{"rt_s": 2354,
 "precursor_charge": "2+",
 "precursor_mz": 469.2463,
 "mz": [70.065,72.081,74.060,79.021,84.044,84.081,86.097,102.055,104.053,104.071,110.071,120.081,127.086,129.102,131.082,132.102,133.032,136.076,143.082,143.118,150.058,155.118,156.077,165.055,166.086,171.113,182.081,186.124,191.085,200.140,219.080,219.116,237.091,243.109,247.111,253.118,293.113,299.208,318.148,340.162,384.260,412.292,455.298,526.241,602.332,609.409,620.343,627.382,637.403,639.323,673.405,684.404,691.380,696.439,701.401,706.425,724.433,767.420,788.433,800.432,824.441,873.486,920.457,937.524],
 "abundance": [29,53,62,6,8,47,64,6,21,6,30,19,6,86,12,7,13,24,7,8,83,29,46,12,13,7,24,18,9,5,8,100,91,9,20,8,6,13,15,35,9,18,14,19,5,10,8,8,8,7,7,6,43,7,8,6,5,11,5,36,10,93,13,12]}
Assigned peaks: y1 +M 150.06 | y2 +S 237.09 | y6 620.34 | y7 +A 691.38 | b2 +M[+15.9949]V 247.11 | b3 +A 318.15 | b6 +KVG 602.33 | b7 +V 701.40 | b8 +S 788.43 | y2-H2O 219.08 | b7-CH4SO 637.40 | b8-CH4SO 724.43 | a2 219.12 | a7 673.41 | internal-VAK 299.21 | internal-KVGV 384.26 | Imm-V 72.08 | Imm-K-NH3 84.08 | Imm-M 104.05
Candidate: M[+15.9949]VAKVGVSM 99%
Mods: oxidation on M1; Molecular formula: C39H72N10O12S2; Mass error: +0.8 ppm; Intensity explained: 39%; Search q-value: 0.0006; Protein match: Transmembrane protein 14C (TMEM14C, Q9P0S9); Species: Homo sapiens

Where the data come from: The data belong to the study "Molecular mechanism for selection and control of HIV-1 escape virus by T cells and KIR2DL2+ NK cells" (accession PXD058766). Species listed for the study: Homo sapiens and Human immunodeficiency virus 1. The study examines how HLA-C*12:02-restricted CD8+ T cells select an HIV-1 Pol escape mutant (PolV472A) and how KIR2DL2+ NK cells recognise cells infected with it. HLA class I immunopeptidomes were profiled from CD4.221-C*12:02 cells infected with wild-type NL4-3 or the PolV472A mutant virus, each sample split into odd and even HPLC fraction pools. Sample conditions: strain: CD4.221-C*12:02; material: B lymphoblastoid cells; treatment: HIV-1 NL4-3 PolV472A infection; genotype: virus Pol V472A mutant; time: 3 days post infection; extract: HLA class I peptides (W6/32 immunoprecipitation); fraction: odd fraction pool. Enzyme: none (no digestion step). Data were collected on Q Exactive HF.